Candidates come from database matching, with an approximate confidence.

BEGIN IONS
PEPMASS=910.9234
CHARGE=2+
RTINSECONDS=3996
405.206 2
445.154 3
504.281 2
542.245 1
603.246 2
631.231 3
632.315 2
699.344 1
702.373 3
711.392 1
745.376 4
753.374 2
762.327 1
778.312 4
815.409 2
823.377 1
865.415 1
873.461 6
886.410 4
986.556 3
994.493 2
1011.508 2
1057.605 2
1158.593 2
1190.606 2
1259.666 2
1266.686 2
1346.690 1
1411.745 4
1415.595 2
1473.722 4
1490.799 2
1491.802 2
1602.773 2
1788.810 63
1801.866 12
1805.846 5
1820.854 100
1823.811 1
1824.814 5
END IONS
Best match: none found

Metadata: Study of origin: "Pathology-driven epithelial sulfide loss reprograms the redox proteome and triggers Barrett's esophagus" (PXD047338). Sampled organism(s): Homo sapiens. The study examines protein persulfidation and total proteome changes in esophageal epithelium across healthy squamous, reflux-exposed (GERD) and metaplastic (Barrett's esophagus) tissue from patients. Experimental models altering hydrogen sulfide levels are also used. Recorded for this sample: material: esophageal biopsy. Digestion was done with trypsin. MS instrument: timsTOF Pro 2.